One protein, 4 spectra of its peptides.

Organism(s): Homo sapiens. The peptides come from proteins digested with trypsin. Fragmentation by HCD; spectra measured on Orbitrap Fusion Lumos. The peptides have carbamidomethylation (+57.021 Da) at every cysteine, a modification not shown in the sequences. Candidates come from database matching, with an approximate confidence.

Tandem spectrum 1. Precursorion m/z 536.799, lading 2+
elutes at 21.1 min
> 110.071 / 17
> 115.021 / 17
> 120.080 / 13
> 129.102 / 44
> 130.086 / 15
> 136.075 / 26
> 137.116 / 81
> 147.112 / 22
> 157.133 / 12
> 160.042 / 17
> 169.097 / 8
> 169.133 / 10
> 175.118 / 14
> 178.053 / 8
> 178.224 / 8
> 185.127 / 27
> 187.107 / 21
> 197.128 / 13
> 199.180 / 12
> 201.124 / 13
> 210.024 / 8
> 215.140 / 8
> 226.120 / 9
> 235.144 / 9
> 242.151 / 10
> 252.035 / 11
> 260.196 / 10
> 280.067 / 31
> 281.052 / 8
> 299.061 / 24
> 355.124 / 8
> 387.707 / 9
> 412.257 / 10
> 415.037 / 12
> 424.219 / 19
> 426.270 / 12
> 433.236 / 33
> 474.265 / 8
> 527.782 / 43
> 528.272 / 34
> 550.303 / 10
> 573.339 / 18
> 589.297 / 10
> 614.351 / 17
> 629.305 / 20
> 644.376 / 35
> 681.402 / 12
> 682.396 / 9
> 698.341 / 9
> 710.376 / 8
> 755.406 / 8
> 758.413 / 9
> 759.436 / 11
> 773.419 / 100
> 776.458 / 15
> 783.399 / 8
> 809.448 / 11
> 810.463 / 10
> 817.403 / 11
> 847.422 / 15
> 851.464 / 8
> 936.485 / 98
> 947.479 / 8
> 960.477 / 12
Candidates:
  K(+8)YEAFLQR(+10) (confidence 99%)
Labelled peaks: y6 = 773.419, y7 = 936.485, y5 = 644.376, y1 = 185.127, imm. Y = 136.075, y4 = 573.339, imm. F = 120.080, y3 = 426.270, y6-H2O = 755.406

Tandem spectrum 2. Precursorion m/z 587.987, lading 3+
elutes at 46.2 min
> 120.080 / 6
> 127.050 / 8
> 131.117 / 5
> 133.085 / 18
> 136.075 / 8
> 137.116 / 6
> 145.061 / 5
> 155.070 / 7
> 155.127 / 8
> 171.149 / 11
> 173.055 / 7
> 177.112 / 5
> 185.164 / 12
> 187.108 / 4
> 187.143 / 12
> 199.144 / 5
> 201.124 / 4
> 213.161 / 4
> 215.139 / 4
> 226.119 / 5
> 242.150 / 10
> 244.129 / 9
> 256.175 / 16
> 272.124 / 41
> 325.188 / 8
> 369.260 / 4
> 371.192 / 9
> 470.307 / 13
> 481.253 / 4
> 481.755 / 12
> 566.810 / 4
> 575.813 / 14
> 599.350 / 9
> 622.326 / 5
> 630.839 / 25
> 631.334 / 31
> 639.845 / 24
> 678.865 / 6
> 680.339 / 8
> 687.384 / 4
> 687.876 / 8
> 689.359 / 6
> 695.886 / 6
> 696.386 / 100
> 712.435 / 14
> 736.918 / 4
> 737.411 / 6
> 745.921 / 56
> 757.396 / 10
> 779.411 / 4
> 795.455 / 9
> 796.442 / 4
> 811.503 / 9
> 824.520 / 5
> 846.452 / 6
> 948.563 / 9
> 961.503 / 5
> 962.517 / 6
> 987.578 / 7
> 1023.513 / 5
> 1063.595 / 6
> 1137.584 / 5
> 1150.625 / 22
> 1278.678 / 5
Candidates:
  GDVVLQSDHVIETLTK(+8) (confidence 99%)
Labelled peaks: y12++ = 696.386, y13++ = 745.921, b3 = 272.124, y11-NH3++ = 631.334, y11-H2O++ = 630.839, y11++ = 639.845, y10 = 1150.625, y2 = 256.175, y6 = 712.435, y10++ = 575.813, y4 = 470.307, int(TL-CO) = 187.143, int(VL-CO) = 185.164, int(VV-CO) = 171.149, int(LQ) = 242.150, a3 = 244.129, y8 = 948.563, b4 = 371.192, y7 = 811.503, y14++ = 795.455, y5 = 599.350, y12-NH3++ = 687.876, y1 = 155.127, b2 = 173.055, y1-H2O = 137.116, y13-NH3++ = 737.411, y9 = 1063.595, y11 = 1278.678, int(VV) = 199.144, a2 = 145.061, y13-H2O++ = 736.918, int(VL) = 213.161, y3 = 369.260, y12-H2O++ = 687.384, int(TL) = 215.139, y10-H2O++ = 566.810

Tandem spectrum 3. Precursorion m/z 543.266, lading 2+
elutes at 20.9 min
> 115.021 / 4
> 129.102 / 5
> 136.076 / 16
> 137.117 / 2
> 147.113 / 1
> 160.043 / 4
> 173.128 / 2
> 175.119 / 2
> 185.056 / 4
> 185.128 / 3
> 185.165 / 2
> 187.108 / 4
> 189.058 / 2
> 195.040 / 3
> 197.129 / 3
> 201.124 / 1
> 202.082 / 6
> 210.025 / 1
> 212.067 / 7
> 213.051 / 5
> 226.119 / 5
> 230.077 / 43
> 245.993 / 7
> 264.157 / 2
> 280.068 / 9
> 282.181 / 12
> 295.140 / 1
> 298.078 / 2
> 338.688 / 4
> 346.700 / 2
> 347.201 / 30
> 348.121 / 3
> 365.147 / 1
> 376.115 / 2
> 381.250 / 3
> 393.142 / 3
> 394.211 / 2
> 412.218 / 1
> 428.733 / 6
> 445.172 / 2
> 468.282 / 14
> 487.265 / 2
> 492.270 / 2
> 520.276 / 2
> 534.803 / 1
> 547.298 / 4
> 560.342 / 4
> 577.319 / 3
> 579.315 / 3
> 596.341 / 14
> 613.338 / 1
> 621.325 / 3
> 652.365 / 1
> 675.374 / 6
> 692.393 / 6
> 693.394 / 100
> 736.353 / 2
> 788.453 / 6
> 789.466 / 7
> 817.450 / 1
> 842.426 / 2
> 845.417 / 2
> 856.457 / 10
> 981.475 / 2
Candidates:
  DNYPQSVPR(+10) (confidence 99%)
Labelled peaks: y6 = 693.394, b2 = 230.077, y6++ = 347.201, imm. Y = 136.076, y4 = 468.282, y5 = 596.341, y2 = 282.181, y7 = 856.457, b2-H2O = 212.067, y7++ = 428.733, a2 = 202.082, int(PQ) = 226.119, b2-NH3 = 213.051, y6-NH3++ = 338.688, int(SV) = 187.108, y3 = 381.250, y1 = 185.128, y5-NH3 = 579.315, int(VP) = 197.129, b3 = 393.142, b3-NH3 = 376.115, int(PQSV) = 412.218, a3 = 365.147

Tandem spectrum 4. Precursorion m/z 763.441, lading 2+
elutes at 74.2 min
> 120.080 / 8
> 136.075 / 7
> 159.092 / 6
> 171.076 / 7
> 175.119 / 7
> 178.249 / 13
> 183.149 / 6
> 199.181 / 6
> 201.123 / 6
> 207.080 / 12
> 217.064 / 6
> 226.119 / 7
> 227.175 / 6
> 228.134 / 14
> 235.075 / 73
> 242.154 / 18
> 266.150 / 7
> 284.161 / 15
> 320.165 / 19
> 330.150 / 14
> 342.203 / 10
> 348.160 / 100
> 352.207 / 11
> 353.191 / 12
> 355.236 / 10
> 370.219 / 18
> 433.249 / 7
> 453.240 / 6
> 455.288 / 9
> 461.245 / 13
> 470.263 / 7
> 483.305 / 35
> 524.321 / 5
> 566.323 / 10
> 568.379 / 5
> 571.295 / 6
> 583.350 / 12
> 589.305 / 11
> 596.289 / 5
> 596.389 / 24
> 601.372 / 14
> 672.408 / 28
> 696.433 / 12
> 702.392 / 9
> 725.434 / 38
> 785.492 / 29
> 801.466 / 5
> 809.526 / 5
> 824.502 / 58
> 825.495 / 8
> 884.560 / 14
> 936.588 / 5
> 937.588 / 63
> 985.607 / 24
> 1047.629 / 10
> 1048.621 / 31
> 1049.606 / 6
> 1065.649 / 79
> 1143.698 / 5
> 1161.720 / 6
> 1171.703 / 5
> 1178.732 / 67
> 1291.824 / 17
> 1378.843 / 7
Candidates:
  M(ox)SLLQLVEILQSK(+8) (confidence 99%)
Labelled peaks: b3 = 348.160, y9 = 1065.649, b2 = 235.075, y10 = 1178.732, y8 = 937.588, y7 = 824.502, y6 = 725.434, y4 = 483.305, y9-NH3 = 1048.621, y5 = 596.389, a3 = 320.165, y3 = 370.219, y11 = 1291.824, b3-CH4SO = 284.161, b3-H2O = 330.150, b4 = 461.245, y3-NH3 = 353.191, a2 = 207.080, b5 = 589.305, y3-H2O = 352.207, y9-H2O = 1047.629, int(LLQ) = 355.236, int(LVE) = 342.203, b6 = 702.392, int(LVEI) = 455.288, int(QLVE) = 470.263, b2-CH4SO = 171.076, y12 = 1378.843, a4 = 433.249, int(LL) = 227.175, int(LL-CO) = 199.181, b5-H2O = 571.295, b2-H2O = 217.064, y10-NH3 = 1161.720, int(SL) = 201.123, y9-H2O++ = 524.321, b7 = 801.466

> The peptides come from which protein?
Unconventional myosin-Ic (MYO1C, O00159).

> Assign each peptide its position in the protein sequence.
MSLLQLVEILQSK (606-618), KYEAFLQR (667-674), DNYPQSVPR (886-894), GDVVLQSDHVIETLTK (990-1005).

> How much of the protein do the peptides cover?
Sequence coverage is 4% (46 of 1063 residues).